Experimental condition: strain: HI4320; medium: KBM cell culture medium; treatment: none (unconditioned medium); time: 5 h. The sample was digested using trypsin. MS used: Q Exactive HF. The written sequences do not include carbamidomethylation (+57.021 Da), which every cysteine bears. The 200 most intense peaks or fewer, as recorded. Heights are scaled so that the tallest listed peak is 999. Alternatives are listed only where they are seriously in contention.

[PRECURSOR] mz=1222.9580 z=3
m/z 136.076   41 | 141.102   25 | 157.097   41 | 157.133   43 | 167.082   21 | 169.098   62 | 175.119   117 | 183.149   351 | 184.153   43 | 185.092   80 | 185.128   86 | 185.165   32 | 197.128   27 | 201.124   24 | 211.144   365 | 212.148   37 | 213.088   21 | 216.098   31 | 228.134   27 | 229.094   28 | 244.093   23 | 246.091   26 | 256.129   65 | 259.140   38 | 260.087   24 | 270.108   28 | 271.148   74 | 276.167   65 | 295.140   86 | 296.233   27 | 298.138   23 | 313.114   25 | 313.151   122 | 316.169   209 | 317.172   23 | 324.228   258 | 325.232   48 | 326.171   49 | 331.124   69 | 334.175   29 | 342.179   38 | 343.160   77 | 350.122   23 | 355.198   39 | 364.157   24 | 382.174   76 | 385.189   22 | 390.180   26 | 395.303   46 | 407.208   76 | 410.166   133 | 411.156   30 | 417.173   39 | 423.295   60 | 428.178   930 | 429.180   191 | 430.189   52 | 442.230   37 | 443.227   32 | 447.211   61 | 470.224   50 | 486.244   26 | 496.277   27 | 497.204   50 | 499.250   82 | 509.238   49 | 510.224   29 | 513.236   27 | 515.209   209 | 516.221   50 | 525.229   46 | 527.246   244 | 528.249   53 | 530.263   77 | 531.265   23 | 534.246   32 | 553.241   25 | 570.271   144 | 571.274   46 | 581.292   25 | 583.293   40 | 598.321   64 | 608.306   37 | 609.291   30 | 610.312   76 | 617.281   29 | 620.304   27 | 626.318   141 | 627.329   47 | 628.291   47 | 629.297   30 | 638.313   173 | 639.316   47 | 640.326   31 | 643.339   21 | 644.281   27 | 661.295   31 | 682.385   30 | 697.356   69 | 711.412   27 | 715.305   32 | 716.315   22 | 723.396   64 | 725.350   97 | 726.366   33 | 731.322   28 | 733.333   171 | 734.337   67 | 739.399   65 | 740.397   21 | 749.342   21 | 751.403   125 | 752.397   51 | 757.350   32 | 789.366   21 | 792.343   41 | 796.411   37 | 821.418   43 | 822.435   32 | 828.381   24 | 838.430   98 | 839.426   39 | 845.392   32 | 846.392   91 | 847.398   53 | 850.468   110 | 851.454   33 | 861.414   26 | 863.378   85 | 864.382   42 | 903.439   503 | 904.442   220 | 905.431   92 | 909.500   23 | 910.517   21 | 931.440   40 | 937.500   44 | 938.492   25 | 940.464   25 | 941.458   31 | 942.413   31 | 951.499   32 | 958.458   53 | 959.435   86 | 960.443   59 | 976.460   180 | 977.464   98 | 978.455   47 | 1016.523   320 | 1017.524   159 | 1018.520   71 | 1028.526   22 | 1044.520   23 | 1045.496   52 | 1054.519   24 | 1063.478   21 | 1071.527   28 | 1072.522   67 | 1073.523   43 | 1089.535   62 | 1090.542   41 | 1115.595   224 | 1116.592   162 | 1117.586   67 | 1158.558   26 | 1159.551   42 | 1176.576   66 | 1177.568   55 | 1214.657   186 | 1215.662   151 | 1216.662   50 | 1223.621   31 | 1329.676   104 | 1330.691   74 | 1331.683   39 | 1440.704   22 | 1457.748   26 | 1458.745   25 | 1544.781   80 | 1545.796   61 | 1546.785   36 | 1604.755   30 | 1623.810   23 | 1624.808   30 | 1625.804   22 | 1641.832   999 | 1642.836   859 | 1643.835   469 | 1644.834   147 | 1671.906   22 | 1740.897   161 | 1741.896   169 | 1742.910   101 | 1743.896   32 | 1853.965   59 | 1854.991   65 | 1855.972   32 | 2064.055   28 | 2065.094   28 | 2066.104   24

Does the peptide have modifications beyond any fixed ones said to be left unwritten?
No modifications to list.

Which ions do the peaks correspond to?
y14 (1641.832), internal PSQD (428.178), y14 iso1 (1642.836), y7 (903.439), y14 iso2 (1643.835), internal PI (211.144), internal PI-CO (183.149), y8 (1016.523), internal PII (324.228), internal PSQDV (527.246), y9 (1115.595), y7 iso1 (904.442), b3 (316.169), internal PSQD iso1 (429.180), y10 (1214.657), b9 (976.460), y5 (733.333), y15 iso1 (1741.896), y9 iso1 (1116.592), y15 (1740.897), y8 iso1 (1017.524), y10 iso1 (1215.662), y14 iso3 (1644.834), y4 (570.271), internal PSQDVV (626.318), internal PSQ (313.151), y1 (175.119), y11 (1329.676), y15 iso2 (1742.910), b9 iso1 (977.464), b2 (185.128), internal PSQ-H2O (295.140), b9-NH3 (959.435), b8 (863.378), internal SP (185.092), y13 (1544.781), internal QDV (343.160), y3 (407.208), y8 iso2 (1018.520), internal SQD (331.124), b10-NH3 (1072.522), y5 iso1 (734.337), y9 iso2 (1117.586), b11 (1176.576), internal SPA (256.129), y2 (276.167), b10 (1089.535), internal PA (169.098), y13 iso1 (1545.796), b4 (447.211), internal PIIV (423.295), b9-NH3 iso1 (960.443), internal PSQDV iso1 (528.249), y10 iso2 (1216.662), internal DPI (326.171), internal PII iso1 (325.232), internal PASGDP (525.229), y4 iso1 (571.274), internal PI-CO iso1 (184.153), a2 (157.133), b10-NH3 iso1 (1073.523), y14++ (821.418), b11-NH3 (1159.551), b8 iso1 (864.382), immonium Y (136.076), internal SP-CO (157.097), b10 iso1 (1090.542), internal STNN (417.173), internal NNI (342.179), y2-NH3 (259.140), internal QDVV (442.230), internal PI iso1 (212.148), internal TNNI (443.227), b5 (534.246), internal TN (216.098), y14-NH3 (1624.808), internal GLY (334.175), b6-H2O (617.281), b7-H2O (731.322), internal NN (229.094), internal GDP (270.108), b10-H2O (1071.527), internal VP (197.128), internal NI (228.134), y12 (1457.748), b11-H2O (1158.558), y3-NH3 (390.180), internal PA-CO (141.102), y4-NH3 (553.241), internal SQD-H2O (313.114), y12 iso1 (1458.745), internal LS (201.124), internal SGD (260.087), internal MMS (350.122), y14-H2O (1623.810), internal QD (244.093), b3 iso1 (317.172), y14-NH3 iso1 (1625.804), internal SP-H2O (167.082), internal DP (213.088)

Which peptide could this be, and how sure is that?
ALMMSTNNILSPASGDPIIVPSQDVVLGLYYMTR
Posterior probability: 99%

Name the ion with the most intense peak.
Ion: y14. m/z: 1641.832. Corresponds to the last 14 residues (PSQDVVLGLYYMTR), charge 1+.

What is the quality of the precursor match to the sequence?
m/z calculated: 1222.9575. Resulting error: +0.4 ppm.

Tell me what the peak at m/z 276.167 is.
m/z 276.167 is due to y2, that is, the last 2 residues (TR), charge 1+.